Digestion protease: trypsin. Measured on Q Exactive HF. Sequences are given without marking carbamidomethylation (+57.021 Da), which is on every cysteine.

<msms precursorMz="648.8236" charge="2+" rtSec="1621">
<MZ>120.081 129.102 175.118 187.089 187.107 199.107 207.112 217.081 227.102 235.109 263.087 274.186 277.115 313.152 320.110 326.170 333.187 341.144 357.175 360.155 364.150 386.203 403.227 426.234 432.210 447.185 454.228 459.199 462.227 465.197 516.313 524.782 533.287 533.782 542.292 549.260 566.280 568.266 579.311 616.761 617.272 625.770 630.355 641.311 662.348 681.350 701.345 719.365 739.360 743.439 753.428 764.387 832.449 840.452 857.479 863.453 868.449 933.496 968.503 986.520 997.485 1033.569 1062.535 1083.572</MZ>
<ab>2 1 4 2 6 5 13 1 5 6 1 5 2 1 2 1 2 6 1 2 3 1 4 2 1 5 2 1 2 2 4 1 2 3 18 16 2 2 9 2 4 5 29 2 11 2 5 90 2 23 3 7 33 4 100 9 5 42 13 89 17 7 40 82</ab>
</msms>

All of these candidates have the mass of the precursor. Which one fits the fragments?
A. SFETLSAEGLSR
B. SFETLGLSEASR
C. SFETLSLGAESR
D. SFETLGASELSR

Answer: B

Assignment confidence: very high, 99%
Matched peaks:
immonium F 120.081
y1+ 175.118
a2+ 207.112
b2+ 235.109
y3+ 333.187
b3+ 364.150
b4-H2O+ 447.185
y4+ 462.227
b4+ 465.197
y5+ 549.260
y6+ 662.348
y7+ 719.365
y8+ 832.449
y9+ 933.496
y10+ 1062.535
Likely co-fragmented peptide: DVPENLNIEVR (2+), giving y2+ 274.186, y3+ 403.227, y4+ 516.313, y5+ 630.355, y6+ 743.439, y7+ 857.479, y8+ 986.520, y9+ 1083.572